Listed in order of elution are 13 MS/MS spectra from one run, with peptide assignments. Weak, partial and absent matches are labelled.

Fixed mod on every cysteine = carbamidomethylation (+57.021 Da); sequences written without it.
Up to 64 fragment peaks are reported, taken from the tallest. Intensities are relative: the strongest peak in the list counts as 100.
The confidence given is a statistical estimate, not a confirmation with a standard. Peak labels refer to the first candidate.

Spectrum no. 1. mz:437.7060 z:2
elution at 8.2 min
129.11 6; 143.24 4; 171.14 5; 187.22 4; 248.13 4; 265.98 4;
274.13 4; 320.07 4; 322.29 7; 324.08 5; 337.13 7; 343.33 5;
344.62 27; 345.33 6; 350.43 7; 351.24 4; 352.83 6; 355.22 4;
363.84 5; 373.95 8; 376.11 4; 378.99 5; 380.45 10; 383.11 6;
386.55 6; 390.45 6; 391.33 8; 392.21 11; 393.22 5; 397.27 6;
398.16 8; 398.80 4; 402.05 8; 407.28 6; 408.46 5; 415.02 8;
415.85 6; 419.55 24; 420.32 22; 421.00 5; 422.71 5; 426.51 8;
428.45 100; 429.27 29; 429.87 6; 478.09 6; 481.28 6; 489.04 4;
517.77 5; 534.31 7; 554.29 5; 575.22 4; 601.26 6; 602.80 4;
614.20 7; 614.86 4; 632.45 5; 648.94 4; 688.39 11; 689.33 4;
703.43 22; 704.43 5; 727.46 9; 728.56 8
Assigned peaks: [(688.39, "y6+"), (344.62, "y6++"), (380.45, "y7++"), (187.22, "b2+"), (274.13, "b3+"), (428.45, "b5+"), (429.27, "b5+ iso1"), (689.33, "y6+ iso1")]
Candidate peptides: {"DASGPYHK": 0.50, "none of these": 0.50}
Measured neutral mass: 873.397 Da

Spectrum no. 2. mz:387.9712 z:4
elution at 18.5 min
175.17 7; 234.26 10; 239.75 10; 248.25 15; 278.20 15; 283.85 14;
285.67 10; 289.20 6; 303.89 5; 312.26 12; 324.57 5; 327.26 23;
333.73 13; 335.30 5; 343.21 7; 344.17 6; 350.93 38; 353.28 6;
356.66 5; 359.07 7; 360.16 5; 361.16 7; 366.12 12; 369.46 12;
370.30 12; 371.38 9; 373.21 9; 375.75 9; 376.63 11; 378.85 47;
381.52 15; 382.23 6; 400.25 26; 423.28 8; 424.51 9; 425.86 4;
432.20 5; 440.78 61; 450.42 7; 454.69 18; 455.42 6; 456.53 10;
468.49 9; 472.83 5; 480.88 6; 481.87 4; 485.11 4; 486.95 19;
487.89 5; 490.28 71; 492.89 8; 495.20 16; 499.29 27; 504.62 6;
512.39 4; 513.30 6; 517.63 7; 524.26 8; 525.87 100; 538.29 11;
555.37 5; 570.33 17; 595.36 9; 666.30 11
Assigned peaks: [(175.17, "y1+"), (440.78, "y6++"), (490.28, "y7++"), (525.87, "y8++"), (350.93, "y8+++"), (400.25, "b4+"), (499.29, "b5+"), (570.33, "b6+"), (285.67, "b6++"), (335.30, "b7++"), (312.26, "b3-NH3+"), (382.23, "b4-H2O+")]
Candidate peptides: {"KSLAVAVYNHYKR": 0.90}
Share of listed intensity explained: 43%
Protein match: ATP-dependent Clp protease ATP-binding subunit ClpX (clpX, A6QHK8)
Taxon: Staphylococcus aureus
Measured neutral mass: 1547.856 Da

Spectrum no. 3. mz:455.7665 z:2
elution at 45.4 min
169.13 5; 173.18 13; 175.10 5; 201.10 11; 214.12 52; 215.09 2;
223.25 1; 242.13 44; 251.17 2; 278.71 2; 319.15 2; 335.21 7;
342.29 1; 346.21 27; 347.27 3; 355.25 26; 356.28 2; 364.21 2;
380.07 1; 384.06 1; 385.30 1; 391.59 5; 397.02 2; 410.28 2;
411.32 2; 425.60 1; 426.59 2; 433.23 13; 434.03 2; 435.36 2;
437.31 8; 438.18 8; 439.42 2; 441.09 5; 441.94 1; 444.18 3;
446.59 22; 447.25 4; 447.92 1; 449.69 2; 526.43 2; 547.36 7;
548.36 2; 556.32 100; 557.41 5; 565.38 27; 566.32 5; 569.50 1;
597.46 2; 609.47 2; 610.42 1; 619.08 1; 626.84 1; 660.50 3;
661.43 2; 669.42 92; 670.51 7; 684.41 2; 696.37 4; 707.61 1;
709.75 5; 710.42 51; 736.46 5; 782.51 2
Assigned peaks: -
Candidate peptides: unassigned
Measured neutral mass: 909.518 Da

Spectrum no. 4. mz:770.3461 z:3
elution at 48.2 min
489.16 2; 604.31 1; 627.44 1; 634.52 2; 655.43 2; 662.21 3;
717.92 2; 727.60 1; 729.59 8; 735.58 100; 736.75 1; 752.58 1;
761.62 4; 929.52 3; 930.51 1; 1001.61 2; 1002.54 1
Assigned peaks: -
Candidate peptides: unknown
Measured neutral mass: 2308.016 Da

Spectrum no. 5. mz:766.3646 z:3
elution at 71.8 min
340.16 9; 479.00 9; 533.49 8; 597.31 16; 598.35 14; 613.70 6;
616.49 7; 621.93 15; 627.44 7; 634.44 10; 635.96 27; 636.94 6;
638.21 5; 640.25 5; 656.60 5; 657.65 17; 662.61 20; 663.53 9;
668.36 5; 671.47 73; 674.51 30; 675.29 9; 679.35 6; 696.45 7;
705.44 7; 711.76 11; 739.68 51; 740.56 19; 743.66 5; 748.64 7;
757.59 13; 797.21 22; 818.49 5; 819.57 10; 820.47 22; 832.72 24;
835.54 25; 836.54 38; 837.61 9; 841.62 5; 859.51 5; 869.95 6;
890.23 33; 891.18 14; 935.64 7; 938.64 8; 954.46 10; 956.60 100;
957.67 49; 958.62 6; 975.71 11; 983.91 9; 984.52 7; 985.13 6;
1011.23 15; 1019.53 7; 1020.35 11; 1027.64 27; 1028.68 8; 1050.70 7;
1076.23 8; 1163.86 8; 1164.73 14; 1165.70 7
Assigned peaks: -
Candidate peptides: not identified
Measured neutral mass: 2296.072 Da

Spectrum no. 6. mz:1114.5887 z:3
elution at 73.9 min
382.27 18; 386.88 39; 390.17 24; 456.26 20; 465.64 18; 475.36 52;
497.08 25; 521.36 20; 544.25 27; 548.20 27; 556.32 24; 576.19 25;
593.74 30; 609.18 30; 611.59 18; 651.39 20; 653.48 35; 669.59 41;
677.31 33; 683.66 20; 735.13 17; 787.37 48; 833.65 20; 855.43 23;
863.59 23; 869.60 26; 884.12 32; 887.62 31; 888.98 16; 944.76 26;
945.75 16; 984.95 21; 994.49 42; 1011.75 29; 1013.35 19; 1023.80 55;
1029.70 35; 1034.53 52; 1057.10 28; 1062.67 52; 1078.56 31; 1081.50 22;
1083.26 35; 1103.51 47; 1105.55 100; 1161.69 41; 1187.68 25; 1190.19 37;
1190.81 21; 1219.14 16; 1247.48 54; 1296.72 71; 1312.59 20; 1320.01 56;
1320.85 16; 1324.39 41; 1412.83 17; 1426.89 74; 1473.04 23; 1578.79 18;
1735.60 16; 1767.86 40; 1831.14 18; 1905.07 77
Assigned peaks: -
Candidate peptides: no reliable match
Measured neutral mass: 3340.744 Da

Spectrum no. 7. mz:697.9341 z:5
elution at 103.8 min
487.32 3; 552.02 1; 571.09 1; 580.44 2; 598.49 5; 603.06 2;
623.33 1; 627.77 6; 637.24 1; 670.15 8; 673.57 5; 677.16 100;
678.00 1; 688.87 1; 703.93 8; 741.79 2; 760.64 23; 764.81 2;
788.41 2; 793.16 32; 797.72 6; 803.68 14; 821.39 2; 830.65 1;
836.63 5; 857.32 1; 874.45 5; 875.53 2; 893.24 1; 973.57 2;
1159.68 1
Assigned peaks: -
Candidate peptides: unknown
Measured neutral mass: 3484.634 Da

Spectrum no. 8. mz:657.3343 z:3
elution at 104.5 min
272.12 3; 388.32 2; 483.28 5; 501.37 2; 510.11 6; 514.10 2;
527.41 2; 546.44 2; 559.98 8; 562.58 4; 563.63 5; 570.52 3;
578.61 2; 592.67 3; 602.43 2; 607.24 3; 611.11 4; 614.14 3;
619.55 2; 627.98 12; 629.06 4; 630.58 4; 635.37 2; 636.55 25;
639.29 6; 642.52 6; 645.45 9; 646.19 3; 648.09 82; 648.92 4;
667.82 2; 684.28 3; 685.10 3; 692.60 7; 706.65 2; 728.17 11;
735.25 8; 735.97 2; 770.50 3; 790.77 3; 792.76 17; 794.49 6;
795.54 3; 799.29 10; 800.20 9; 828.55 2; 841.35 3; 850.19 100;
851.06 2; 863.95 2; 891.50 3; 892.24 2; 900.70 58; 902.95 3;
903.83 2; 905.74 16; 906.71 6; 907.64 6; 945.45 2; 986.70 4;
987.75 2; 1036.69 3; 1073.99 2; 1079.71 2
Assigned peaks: -
Candidate peptides: unassigned
Measured neutral mass: 1968.981 Da

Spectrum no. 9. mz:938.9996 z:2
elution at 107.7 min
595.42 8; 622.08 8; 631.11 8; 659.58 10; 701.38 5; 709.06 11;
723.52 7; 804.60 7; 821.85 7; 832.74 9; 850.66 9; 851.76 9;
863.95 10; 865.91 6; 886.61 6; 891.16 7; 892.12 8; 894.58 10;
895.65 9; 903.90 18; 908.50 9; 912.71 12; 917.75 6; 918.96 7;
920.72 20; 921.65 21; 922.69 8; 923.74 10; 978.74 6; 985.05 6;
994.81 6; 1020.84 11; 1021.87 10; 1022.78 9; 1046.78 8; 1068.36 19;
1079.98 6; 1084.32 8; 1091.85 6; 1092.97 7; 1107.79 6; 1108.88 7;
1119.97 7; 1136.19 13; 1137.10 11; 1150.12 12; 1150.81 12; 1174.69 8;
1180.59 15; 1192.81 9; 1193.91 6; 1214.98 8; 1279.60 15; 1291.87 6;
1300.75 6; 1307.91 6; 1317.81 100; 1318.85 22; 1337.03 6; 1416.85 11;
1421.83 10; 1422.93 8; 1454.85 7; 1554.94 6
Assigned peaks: [(723.52, "y5+"), (1317.81, "y11+"), (659.58, "y11++"), (1416.85, "y12+"), (709.06, "y12++"), (821.85, "y14++"), (1291.87, "b12+"), (1454.85, "b13+"), (1300.75, "y11-NH3+"), (1318.85, "y11+ iso1")]
Candidate peptides: {"FSLLVPNQAALHYFEK": 0.65, "none of these": 0.35}
Measured neutral mass: 1875.985 Da

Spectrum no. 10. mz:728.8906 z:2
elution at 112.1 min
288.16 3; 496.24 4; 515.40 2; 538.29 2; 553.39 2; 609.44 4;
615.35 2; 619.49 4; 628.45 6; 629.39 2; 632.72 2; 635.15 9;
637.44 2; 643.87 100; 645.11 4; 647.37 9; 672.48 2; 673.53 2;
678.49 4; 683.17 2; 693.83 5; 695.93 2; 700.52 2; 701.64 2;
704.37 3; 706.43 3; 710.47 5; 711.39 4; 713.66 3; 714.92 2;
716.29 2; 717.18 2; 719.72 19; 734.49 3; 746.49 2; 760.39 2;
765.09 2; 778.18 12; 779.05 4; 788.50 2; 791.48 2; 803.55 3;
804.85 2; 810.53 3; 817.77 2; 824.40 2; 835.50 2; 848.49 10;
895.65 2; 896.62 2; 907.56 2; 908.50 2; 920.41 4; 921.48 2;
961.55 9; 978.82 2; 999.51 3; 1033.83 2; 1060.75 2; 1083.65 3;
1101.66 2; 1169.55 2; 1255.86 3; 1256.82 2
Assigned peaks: [(288.16, "y2+"), (647.37, "y5+"), (734.49, "y6+"), (848.49, "y7+"), (961.55, "y8+"), (1060.75, "y9+"), (643.87, "y11++"), (700.52, "y12++"), (496.24, "b5+"), (609.44, "b6+"), (810.53, "b8+"), (907.56, "b9+"), (1169.55, "b11+"), (635.15, "y11-H2O++"), (706.43, "b7-NH3+"), (719.72, "parent-H2O++")]
Candidate peptides: {"GIPEVINSPFDLR": 0.98}
Share of listed intensity explained: 59%
Protein match: 67 kDa Myosin-crossreactive streptococcal antigen homolog (NWMN_0050, A0A0H3K682)
Taxon: Staphylococcus aureus
Measured neutral mass: 1455.767 Da

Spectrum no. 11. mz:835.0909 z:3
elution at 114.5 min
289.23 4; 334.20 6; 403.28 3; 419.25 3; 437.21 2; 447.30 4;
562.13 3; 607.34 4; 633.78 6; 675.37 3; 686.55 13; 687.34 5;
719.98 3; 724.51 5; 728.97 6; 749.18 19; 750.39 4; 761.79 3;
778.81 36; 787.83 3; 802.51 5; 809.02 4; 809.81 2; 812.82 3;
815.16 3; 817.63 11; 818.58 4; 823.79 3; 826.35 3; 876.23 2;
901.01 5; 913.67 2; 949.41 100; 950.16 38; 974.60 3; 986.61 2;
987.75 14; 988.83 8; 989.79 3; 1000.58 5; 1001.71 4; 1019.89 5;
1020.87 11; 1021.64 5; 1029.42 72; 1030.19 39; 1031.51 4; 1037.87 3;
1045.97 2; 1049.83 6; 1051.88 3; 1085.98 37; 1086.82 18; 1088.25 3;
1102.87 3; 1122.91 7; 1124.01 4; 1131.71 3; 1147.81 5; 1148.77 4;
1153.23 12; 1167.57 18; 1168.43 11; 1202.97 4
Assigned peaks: [(913.67, "y8+"), (1000.58, "y9+"), (1147.81, "y10+"), (949.41, "y16++"), (1029.42, "y17++"), (1085.98, "y18++"), (1167.57, "y19++"), (778.81, "y19+++"), (334.20, "b3+"), (447.30, "b4+"), (607.34, "b5+"), (686.55, "y17+++ or b6-H2O+"), (1001.71, "y9+ iso1"), (1148.77, "y10+ iso1")]
Candidate peptides: {"VAYLCPNCQHIFSPSLWAVIK": 0.95}
Share of listed intensity explained: 48%
Protein match: Transcriptional regulator MerR family protein (NWMN_2404, A0A0H3KF31)
Taxon: Staphylococcus aureus
Measured neutral mass: 2502.251 Da

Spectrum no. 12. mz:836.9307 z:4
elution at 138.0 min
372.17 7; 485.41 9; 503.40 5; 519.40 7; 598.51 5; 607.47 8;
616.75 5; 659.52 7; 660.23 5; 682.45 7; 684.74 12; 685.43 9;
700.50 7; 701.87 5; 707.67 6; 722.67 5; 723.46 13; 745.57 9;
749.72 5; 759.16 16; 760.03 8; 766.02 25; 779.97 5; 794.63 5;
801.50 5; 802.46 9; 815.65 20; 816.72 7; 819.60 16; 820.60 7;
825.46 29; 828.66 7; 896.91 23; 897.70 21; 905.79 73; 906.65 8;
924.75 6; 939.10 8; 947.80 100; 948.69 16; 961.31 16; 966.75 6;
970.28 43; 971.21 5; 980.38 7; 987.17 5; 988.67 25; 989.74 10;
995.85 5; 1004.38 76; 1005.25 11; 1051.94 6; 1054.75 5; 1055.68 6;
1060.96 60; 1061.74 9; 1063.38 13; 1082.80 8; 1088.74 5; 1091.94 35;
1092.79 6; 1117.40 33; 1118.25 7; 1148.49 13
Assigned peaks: -
Candidate peptides: unidentified
Measured neutral mass: 3343.694 Da

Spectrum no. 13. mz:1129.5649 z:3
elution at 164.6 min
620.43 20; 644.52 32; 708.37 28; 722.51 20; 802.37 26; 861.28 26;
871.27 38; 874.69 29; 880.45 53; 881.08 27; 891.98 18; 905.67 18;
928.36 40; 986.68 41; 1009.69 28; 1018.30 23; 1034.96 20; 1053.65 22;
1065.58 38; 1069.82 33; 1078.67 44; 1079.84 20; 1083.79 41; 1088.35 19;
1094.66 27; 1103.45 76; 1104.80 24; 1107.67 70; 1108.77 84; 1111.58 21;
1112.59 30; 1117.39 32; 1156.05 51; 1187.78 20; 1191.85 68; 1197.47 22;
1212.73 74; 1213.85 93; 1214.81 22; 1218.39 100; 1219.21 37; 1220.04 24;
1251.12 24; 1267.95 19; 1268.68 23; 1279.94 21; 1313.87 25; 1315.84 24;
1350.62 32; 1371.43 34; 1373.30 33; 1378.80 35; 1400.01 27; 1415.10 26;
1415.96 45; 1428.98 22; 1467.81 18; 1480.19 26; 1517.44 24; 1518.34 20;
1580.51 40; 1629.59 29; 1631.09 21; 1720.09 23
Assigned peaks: -
Candidate peptides: unknown
Measured neutral mass: 3385.673 Da

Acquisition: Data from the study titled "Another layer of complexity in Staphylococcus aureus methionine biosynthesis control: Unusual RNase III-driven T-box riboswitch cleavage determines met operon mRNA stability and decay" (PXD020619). Organism of origin: Staphylococcus aureus subsp. aureus str. Newman. Conditions of this sample: strain: Newman; material: cells; medium: chemically defined medium without methionine; treatment: methionine addition after methionine deprivation; dose: 10 mM methionine; time: 240 min after methionine addition; method: Orbitrap Elite, label-free. The peptides come from proteins digested with trypsin. How were the ions fragmented? By CID. Low-resolution MS/MS; allow 0.5 m/z on fragment masses.